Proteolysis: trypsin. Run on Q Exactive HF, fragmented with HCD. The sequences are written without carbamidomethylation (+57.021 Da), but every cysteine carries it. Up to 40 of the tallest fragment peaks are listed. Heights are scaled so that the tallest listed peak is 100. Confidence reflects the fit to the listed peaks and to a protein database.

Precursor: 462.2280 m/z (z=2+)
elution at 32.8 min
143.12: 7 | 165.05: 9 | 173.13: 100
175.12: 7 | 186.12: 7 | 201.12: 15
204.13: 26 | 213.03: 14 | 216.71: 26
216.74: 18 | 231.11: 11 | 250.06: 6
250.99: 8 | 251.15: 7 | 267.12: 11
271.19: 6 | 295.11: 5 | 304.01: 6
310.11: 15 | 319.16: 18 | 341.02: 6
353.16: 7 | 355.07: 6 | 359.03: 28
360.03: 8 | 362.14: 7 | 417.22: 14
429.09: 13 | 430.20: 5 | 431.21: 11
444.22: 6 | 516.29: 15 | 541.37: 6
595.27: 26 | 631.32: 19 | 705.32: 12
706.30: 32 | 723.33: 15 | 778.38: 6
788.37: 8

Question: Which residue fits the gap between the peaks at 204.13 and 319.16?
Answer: Subtraction gives 115.03, which matches the residue mass of aspartate (D) (115.03).

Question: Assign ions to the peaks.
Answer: 204.13: y2 | 319.16: y3 | 595.27: y5 | 723.33: y6 | 201.12: b2 | 186.12: y2-H2O | 430.20: y4-H2O | 705.32: y6-H2O | 706.30: y6-NH3 | 353.16: y6-H2O++ | 173.13: a2

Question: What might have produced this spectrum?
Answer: SLQFEDGK
Reliability: 0.98

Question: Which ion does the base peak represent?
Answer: Identity of m/z 173.13: a2 - the first 2 residues (SL), charge 1+, minus CO.

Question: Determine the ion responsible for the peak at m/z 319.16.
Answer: The ion at m/z 319.16 is y3, corresponding to the last 3 residues (DGK), charge 1+.

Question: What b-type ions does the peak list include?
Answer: b2.

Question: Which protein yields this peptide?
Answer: 10-formyltetrahydrofolate dehydrogenase (aldh1l2, A0A8M1RK21), residues 312 to 319.